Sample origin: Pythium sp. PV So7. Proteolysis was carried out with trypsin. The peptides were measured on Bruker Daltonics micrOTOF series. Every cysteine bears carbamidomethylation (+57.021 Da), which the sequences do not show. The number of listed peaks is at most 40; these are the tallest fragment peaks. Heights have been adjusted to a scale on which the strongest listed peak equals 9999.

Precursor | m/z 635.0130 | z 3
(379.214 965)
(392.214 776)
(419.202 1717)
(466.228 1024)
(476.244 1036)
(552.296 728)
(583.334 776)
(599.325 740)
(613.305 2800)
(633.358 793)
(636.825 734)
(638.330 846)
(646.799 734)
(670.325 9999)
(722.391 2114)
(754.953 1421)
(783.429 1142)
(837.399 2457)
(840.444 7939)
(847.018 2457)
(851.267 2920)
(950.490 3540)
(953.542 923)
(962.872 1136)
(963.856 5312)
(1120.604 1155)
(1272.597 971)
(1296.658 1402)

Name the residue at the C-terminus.
The residue is arginine (R).

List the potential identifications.
1. IAQYFVDLLGIGFSGFR - high, 99%

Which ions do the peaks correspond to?
379.214 -> y3, 392.214 -> y7 2+, 476.244 -> b4, 613.305 -> y5, 670.325 -> y6, 722.391 -> b6, 783.429 -> y7, 837.399 -> b7, 840.444 -> y8, 950.490 -> b8, 1120.604 -> b10

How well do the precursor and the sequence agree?
The mass error is +6.9 ppm, as the calculated m/z is 635.0086.